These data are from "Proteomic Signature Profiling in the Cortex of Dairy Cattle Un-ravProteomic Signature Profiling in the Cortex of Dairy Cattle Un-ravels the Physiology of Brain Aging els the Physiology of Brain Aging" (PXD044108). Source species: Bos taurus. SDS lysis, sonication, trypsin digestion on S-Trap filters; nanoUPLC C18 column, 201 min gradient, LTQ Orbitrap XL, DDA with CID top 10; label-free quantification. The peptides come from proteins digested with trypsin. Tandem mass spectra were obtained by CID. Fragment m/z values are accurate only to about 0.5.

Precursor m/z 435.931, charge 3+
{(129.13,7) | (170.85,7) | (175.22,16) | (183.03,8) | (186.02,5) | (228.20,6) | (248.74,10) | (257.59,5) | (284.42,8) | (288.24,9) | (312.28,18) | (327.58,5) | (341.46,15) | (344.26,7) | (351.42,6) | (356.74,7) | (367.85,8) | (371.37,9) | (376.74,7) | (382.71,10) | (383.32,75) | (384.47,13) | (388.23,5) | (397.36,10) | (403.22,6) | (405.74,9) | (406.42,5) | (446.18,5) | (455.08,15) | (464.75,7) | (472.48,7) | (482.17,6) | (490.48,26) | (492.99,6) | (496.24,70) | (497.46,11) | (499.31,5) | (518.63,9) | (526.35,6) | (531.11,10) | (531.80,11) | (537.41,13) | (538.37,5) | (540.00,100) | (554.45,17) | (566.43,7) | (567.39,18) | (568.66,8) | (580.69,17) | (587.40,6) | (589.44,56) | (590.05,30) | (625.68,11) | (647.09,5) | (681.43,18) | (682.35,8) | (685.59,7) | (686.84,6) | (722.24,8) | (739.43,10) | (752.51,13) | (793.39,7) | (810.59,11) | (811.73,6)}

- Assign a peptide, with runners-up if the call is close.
  KVVAGVANALAHR (almost certain)

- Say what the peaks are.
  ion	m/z
y1	175.22
y4^2	248.74
y5^2	284.42
y2	312.28
y6^2	341.46
y7^2	376.74
y3	383.32
y3 iso1	384.47
b9^2	405.74
y9^2	455.08
y10^2	490.48
y4	496.24
b6-NH3	537.41
b6-NH3 iso1	538.37
y11^2	540.00
b6	554.45
b12^2	566.43
y5	567.39
y12^2	589.44
y6	681.43
y6 iso1	682.35
b8	739.43
y7	752.51
b9	810.59
b9 iso1	811.73

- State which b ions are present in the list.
  b6, b8, b9 and b12.

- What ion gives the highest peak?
  It is y11^2 at m/z 540.00: the last 11 residues (VAGVANALAHR), charge 2+.

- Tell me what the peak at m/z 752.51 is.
  At m/z 752.51 the ion is y7, which denotes the last 7 residues (ANALAHR), charge 1+.

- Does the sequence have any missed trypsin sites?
  Uncut after K1; total 1.